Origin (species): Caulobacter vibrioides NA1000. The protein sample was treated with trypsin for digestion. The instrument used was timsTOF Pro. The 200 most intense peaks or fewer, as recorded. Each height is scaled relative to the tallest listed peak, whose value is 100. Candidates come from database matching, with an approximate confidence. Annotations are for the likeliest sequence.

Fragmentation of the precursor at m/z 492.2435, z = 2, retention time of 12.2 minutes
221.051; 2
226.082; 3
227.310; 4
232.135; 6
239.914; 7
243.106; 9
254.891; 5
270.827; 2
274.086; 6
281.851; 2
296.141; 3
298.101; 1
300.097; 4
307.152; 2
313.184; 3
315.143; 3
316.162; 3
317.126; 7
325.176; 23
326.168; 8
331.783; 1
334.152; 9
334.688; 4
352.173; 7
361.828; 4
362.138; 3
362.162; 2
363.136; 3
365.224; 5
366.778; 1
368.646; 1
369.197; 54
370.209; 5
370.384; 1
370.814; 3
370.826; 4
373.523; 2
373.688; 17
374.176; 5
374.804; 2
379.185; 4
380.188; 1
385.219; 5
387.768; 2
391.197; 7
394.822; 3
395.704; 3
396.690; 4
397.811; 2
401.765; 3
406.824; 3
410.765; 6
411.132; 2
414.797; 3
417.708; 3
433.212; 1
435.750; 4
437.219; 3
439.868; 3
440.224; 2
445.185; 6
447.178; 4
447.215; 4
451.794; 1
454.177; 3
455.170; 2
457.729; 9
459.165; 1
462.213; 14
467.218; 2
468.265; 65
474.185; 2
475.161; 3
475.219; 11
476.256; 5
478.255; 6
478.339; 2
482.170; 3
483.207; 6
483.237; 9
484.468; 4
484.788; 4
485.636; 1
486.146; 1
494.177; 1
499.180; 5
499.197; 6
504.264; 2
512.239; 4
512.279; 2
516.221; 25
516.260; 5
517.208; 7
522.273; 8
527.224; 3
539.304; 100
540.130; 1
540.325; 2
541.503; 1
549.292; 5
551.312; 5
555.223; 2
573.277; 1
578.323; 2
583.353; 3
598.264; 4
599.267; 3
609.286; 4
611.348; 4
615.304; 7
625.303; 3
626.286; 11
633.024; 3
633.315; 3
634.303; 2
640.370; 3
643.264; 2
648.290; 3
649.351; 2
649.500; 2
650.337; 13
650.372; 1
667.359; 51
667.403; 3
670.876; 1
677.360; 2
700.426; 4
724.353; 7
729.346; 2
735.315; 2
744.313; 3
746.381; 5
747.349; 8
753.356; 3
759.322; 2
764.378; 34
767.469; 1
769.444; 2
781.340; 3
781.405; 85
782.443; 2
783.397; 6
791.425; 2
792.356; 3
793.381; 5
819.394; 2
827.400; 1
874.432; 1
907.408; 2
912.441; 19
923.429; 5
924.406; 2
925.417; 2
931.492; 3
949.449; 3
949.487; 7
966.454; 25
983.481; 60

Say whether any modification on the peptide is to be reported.
Modifications to report: none.

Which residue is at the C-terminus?
Arginine, symbol R.

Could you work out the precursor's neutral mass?
The neutral mass is 982.472 Da, from (m/z − 1.00728) × 2.

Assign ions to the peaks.
232.14 y2, 369.20 y3, 468.27 y4, 539.30 y5, 667.36 y6, 781.41 y7, 912.44 y8, 317.13 b3, 445.19 b4, 516.22 b5, 352.17 y3-NH3, 522.27 y5-NH3, 650.34 y6-NH3, 764.38 y7-NH3, 300.10 b3-NH3, 499.20 b5-NH3, 598.26 b6-NH3, 735.32 b7-NH3, 483.24 parent-H2O 2+, 983.48 parent, 243.11 int. NQ

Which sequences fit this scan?
AMNQAVHGR (prob. 0.99)

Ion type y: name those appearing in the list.
y2, y3, y4, y5, y6, y7 and y8.